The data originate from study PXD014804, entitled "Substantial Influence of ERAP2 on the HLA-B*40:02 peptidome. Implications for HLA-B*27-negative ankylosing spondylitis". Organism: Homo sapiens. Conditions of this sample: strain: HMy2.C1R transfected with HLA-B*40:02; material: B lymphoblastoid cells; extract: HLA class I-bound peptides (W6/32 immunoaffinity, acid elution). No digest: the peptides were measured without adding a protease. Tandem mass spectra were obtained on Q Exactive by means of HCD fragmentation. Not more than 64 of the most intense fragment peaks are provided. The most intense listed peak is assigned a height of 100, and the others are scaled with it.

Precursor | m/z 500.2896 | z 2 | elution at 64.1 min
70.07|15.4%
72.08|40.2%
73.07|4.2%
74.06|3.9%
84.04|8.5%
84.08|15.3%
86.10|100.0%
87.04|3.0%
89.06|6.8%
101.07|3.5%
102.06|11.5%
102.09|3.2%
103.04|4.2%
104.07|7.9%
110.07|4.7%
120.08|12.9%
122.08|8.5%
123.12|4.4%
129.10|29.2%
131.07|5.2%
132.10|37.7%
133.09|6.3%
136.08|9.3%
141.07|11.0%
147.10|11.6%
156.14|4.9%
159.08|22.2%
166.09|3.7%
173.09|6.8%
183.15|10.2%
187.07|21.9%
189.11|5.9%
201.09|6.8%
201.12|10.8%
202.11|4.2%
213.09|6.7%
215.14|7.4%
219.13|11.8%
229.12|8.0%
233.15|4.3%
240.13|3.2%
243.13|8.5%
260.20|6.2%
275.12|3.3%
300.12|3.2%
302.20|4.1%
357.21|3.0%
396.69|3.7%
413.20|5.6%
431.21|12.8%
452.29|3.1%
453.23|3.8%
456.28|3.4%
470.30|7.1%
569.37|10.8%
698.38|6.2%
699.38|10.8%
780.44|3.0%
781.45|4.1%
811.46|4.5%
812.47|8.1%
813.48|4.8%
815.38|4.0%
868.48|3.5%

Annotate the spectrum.
132.10,y1
219.13,y2
431.21,y4
229.12,b2
357.21,b3
470.30,b4
569.37,b5
781.45,b7
868.48,b8
413.20,y4-18
452.29,b4-18
201.12,a2
213.09,int(PD)
300.12,int(PDS)
70.07,immonium P
72.08,immonium V
84.04,immonium E-18
84.08,immonium K-17
86.10,immonium L/I
102.06,immonium E

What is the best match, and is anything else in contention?
- VEKLVPDSL - confident, 99%

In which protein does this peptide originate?
Cerebellar degeneration-related protein 2 (CDR2, Q01850), residues 271 to 279.

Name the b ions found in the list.
b2, b3, b4, b5, b7 and b8.